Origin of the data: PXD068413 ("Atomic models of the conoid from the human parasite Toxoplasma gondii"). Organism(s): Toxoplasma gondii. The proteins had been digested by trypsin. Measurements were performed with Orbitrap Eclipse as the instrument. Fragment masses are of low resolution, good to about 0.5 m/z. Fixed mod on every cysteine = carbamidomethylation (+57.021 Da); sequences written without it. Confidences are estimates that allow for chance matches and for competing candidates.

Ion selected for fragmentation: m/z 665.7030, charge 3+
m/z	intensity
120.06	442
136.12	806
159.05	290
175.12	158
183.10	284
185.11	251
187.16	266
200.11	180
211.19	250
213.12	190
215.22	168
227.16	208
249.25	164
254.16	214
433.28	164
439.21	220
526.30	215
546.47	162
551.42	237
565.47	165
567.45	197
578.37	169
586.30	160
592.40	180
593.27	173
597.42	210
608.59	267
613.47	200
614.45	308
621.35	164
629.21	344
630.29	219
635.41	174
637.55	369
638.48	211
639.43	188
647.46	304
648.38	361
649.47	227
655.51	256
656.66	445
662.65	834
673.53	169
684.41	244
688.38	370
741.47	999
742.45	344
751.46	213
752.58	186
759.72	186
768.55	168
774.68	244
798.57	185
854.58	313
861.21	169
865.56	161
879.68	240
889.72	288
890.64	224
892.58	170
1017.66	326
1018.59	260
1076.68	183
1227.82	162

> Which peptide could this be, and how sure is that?
LNSLINIPIYIGSATSYR (confidence 99%)

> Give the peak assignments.
Y immonium (136.12), y1 (175.12), b2-17 (211.19), y4 (526.30), y5 (597.42), y11(2+) (614.45), b6-18 (637.55), b12-18(2+) (647.46), b6 (655.51), b12(2+) (656.66), y6 (684.41), y7 (741.47), y7 M+1 (742.45), b7 (768.55), y8 (854.58), b8 (865.56), y9 (1017.66), y9 M+1 (1018.59), y11 (1227.82)

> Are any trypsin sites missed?
Missed cleavages: none.